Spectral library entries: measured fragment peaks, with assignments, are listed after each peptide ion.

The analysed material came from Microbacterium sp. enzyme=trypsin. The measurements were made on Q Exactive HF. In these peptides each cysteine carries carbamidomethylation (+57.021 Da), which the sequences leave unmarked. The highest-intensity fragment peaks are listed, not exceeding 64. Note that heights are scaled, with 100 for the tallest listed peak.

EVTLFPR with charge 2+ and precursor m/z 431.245
70.066 42 immonium P
72.081 53 immonium V
74.061 12 immonium T
86.097 100 immonium L/I
175.119 32 y1
183.113 41
187.144 15
201.124 24 a2
212.762 22
212.783 12
272.172 15 y2
302.489 13
320.923 13
419.240 56 y3
532.325 13 y4
How sure: secure